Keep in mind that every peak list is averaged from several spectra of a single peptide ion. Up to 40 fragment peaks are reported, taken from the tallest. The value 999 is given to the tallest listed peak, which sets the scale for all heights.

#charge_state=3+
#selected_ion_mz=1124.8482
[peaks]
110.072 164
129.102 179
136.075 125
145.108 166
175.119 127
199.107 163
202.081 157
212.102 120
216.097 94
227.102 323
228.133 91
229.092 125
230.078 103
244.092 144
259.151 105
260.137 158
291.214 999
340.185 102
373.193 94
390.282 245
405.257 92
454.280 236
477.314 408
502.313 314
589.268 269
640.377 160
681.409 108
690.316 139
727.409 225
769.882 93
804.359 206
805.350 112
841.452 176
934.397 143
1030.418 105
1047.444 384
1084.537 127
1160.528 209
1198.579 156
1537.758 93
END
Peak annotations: 291.214: y1, 390.282: y2, 477.314: y3, 640.377: y4, 727.409: y5, 841.452: y6, 1084.537: y8, 1198.579: y9, 1537.758: y12, 259.151: b1, 373.193: b2, 589.268: b4, 690.316: b5, 804.359: b6, 1047.444: b8, 1160.528: b9, 1030.418: b8-NH3, 199.107: int. PE-CO, 202.081: int. NS, 212.102: int. NP, 216.097: int. TN, 227.102: int. PE, 228.133: int. NI, 229.092: int. NN, 244.092: int. NE, 340.185: int. PEL, 136.075: Y immonium, 145.108: tag ion, 805.350: b6 isotope
Proposed sequence: [iTRAQ4plex]-NNSETNENISESNSGNPELNNENSYSVK[iTRAQ4plex]
Confidence: confident
Alternatives: none close
Molecular formula: C130[13C]6H214N40[15N]2O58 | Calculated monoisotopic mass: 3371.5229 Da | Explained intensity: 77% | Bond coverage: 16 of 27 | Order taken from the database: S3-E4, E7-N8, S10-N16, P17-L19, N21-E22

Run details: Derived from Plasmodium falciparum. Ion dissociation was performed by HCD.